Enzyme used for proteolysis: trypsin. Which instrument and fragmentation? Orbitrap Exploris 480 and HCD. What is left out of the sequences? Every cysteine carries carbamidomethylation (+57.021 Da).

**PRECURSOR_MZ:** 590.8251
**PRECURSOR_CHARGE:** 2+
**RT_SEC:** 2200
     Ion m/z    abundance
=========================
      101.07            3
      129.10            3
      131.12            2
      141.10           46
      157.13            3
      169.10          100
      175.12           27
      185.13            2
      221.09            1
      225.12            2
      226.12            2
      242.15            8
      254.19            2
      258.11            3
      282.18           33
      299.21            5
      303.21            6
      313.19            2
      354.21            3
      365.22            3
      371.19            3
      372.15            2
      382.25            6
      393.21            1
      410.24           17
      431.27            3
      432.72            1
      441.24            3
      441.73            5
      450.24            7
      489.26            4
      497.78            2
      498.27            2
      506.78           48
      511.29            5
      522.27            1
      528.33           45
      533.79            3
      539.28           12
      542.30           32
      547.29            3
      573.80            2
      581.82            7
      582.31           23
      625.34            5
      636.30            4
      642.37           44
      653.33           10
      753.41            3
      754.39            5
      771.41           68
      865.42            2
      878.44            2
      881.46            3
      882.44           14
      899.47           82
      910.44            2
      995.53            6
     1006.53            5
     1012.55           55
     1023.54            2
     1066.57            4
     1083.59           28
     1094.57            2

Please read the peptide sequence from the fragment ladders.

The precursor, m/z 590.8251 with charge state 2+, has neutral mass 1179.636 Da.

The y ladder begins at 19.018 (water plus a proton) and is read from the C-terminus:
y1 175.12: +156.10 = R
y2 303.21: +128.09 = K
y3 431.27: +128.06 = Q
y4 528.33: +97.06 = P
y5 642.37: +114.04 = N
y6 771.41: +129.04 = E
y7 899.47: +128.06 = Q
y8 1012.55: +113.08 = L/I
y9 1083.59: +71.04 = A
What is left from the last y ion to MH+: 97.05 = P

b ladder, read from the N-terminal end, beginning with a proton (1.007):
b2 169.10: +168.09 = a gap consistent with A + P
b3 282.18: +113.08 = L/I
b4 410.24: +128.06 = Q
b5 539.28: +129.04 = E
b6 653.33: +114.05 = N
b8 878.44: +225.11 = a gap consistent with P + Q
b9 1006.53: +128.09 = K
Step from the last b ion to MH+ less water: 156.10 = R

The peptide in the match is PALQENPQKR, at 1179.636 Da by calculation. The ladders do not distinguish L from I.

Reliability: 99%
Fragment ions:
m/z 175.12: y1
m/z 303.21: y2
m/z 431.27: y3
m/z 528.33: y4
m/z 642.37: y5
m/z 771.41: y6
m/z 899.47: y7
m/z 450.24: y7++
m/z 1012.55: y8
m/z 506.78: y8++
m/z 1083.59: y9
m/z 542.30: y9++
m/z 169.10: b2
m/z 282.18: b3
m/z 410.24: b4
m/z 539.28: b5
m/z 653.33: b6
m/z 878.44: b8
m/z 1006.53: b9
m/z 511.29: y4-NH3
m/z 625.34: y5-NH3
m/z 753.41: y6-H2O
m/z 754.39: y6-NH3
m/z 881.46: y7-H2O
m/z 882.44: y7-NH3
m/z 441.24: y7-H2O++
m/z 441.73: y7-NH3++
m/z 995.53: y8-NH3
m/z 497.78: y8-H2O++
m/z 498.27: y8-NH3++
m/z 1066.57: y9-NH3
m/z 533.79: y9-NH3++
m/z 393.21: b4-NH3
m/z 636.30: b6-NH3
m/z 141.10: a2
m/z 254.19: a3
m/z 382.25: a4
m/z 581.82: precursor-H2O++
m/z 582.31: precursor-NH3++
m/z 157.13: internal AL-CO
m/z 185.13: internal AL
m/z 226.12: internal PQ
m/z 242.15: internal LQ
m/z 258.11: internal QE
m/z 313.19: internal ALQ
m/z 354.21: internal PQK
m/z 371.19: internal LQE
m/z 372.15: internal QEN
m/z 101.07: imm Q